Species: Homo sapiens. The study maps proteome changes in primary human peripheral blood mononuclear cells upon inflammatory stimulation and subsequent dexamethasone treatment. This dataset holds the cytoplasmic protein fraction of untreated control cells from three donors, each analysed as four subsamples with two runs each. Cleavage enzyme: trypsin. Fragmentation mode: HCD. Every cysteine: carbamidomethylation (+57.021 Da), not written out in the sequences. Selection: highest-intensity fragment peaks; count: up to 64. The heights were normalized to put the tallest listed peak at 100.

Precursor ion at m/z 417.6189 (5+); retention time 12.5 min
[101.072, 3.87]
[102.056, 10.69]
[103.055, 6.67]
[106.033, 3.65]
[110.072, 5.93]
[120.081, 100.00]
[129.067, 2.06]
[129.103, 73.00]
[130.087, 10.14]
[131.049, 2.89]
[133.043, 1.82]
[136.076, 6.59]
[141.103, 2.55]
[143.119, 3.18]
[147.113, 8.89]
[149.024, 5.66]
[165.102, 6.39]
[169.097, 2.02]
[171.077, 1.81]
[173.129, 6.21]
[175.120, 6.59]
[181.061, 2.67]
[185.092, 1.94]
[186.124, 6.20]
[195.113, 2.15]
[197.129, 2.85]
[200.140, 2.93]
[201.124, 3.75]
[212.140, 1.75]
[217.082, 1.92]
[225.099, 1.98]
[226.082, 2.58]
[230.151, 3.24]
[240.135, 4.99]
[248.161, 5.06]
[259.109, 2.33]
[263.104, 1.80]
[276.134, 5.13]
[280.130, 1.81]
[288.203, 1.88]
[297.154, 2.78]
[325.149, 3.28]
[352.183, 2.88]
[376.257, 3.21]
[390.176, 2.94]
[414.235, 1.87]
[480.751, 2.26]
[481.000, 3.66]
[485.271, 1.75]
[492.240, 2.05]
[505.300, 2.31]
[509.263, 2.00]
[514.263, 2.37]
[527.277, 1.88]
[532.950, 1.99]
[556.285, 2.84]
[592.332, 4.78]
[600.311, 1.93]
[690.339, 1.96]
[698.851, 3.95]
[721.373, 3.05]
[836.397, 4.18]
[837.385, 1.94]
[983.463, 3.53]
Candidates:
1) FQNVAKEGVKFDESEKTK, probability 99%
Elemental formula: C92H146N24O31; Precursor mass error: -0.2 ppm; Explained intensity: 68%; Source protein: Endoplasmin (HSP90B1, P14625); Position in protein: 588-605; Protein's organism: Homo sapiens; Precursor neutral mass: 2083.058 Da
Peak assignments:
101.072	immonium Q
102.056	immonium E
120.081	immonium F
129.103	y1-H2O
130.087	y1-NH3
147.113	y1
200.140	AK internal
217.082	ES internal
230.151	y2-H2O
248.161	y2
259.109	b2-NH3
263.104	FD internal
276.134	b2
352.183	y6-H2O++
376.257	y3
390.176	b3
414.235	KEGV internal
492.240	y8++
505.300	y4
556.285	y9++
592.332	y5
690.339	y12-NH3++
698.851	y12++
721.373	y6
836.397	y7
983.463	y8